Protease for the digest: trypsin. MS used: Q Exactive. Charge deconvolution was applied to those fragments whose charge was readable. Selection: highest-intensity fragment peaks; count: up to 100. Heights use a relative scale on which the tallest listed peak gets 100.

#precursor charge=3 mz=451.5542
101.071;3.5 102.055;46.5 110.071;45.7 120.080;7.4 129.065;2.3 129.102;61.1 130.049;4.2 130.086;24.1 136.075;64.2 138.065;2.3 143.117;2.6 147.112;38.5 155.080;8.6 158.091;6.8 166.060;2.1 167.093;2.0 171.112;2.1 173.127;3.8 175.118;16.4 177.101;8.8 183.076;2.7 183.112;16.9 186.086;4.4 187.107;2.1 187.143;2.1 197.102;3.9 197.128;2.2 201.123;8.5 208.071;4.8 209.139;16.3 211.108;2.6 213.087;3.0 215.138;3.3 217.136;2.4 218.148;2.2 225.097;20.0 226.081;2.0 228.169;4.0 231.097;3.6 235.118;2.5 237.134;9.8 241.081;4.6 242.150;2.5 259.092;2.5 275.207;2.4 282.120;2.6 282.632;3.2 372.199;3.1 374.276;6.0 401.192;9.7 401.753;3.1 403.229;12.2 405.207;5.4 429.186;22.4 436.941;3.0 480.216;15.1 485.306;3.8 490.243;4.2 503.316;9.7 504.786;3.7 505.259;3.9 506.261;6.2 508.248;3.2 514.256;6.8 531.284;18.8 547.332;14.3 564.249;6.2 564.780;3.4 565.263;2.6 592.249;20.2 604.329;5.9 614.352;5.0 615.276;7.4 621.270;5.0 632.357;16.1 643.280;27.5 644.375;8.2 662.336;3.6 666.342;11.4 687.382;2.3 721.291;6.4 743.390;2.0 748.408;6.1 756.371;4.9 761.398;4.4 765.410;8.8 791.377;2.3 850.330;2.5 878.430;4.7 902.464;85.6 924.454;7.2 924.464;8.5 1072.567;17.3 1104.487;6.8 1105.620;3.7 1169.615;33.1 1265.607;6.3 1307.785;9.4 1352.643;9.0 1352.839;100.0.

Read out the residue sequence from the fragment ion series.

Neutral mass 1351.641 Da (precursor m/z 451.5542, 3+).

y series from the C-terminal end, starting value H2O + H+ (19.018):
y1 147.112: +128.094 = K
y2 275.207: +128.095 = K
y3 374.276: +99.069 = V
y4 503.316: +129.040 = E
y5 632.357: +129.041 = E
y6 761.398: +129.041 = E
y7 924.464: +163.066 = Y
y? 1265.607: +341.143 = unidentified residues
Going from the last y ion to the whole peptide (MH+): 87.04 = S

b ions: N-terminus first, starting mass one proton (1.007):
b2 225.097: +224.090 = a gap that fits H + S (order open)
b3 282.120: +57.023 = G
b4 429.186: +147.066 = F
b5 592.249: +163.063 = Y
b6 721.291: +129.042 = E
b7 850.330: +129.039 = E

b 225.097 plus y 1265.607 differs from the neutral mass plus two protons by 137.05 = H

With a calculated mass of 1351.641 Da, SHGFYEEEVKK is the matched peptide.

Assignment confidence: 0.99
Marked peaks: 102.055 is immonium E, 110.071 is immonium H, 120.080 is immonium F, 129.102 is y1-H2O, 130.086 is y1-NH3, 136.075 is immonium Y, 147.112 is y1, 197.102 is a2, 225.097 is b2, 275.207 is y2, 282.120 is b3, 372.199 is y6-H2O^2, 374.276 is y3, 401.192 is a4, 429.186 is b4, 485.306 is y4-H2O, 503.316 is y4, 564.780 is y9^2, 592.249 is b5, 614.352 is y5-H2O, 632.357 is y5, 721.291 is b6, 743.390 is y6-H2O, 761.398 is y6, 850.330 is b7, 924.464 is y7, 1265.607 is y10, 1352.643 is p